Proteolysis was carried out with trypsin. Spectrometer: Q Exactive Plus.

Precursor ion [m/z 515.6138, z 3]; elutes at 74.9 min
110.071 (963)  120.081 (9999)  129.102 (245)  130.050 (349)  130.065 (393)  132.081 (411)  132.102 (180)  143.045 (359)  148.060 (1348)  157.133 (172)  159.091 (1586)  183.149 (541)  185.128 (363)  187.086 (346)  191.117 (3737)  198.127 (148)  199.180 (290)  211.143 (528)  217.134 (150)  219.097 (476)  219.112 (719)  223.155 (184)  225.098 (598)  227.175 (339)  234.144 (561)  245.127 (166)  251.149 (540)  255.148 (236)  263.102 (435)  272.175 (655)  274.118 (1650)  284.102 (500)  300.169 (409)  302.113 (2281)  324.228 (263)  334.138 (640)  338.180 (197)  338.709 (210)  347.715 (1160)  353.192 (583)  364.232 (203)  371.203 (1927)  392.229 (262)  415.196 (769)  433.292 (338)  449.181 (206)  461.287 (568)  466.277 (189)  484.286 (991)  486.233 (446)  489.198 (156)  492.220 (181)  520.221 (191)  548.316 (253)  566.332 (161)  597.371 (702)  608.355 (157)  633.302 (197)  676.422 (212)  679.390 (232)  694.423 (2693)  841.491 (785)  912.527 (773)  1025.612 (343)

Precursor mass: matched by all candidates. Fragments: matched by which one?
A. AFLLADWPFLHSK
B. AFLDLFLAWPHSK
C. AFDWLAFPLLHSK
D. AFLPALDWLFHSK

C, that is, AFDWLAFPLLHSK. Ion matches (b and y): 4 for A, 3 for B, 13 for C and 3 for D.

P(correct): 99%
Peak annotations:
110.071 → imm. H
120.081 → imm. F
129.102 → y1-H2O
157.133 → LA-CO internal
159.091 → imm. W
183.149 → PL-CO internal
185.128 → LA internal
191.117 → a2
199.180 → LL-CO internal
211.143 → PL internal
217.134 → FP-CO internal
219.112 → b2
223.155 → LH-CO internal
225.098 → HS internal
227.175 → LL internal
234.144 → y2
245.127 → FP internal
251.149 → LH internal
263.102 → FD internal
272.175 → WL-CO internal
274.118 → DW-CO internal
300.169 → WL internal
302.113 → DW internal
324.228 → PLL internal
334.138 → b3
338.180 → LHS internal
338.709 → y6-H2O^2+
347.715 → y6^2+
353.192 → y3-H2O
364.232 → LLH internal
371.203 → y3
415.196 → DWL internal
449.181 → FDW internal
461.287 → PLLH internal
466.277 → y4-H2O
484.286 → y4
486.233 → DWLA internal
492.220 → a4
520.221 → b4
548.316 → PLLHS internal
597.371 → y5
633.302 → b5
694.423 → y6
841.491 → y7
912.527 → y8
1025.612 → y9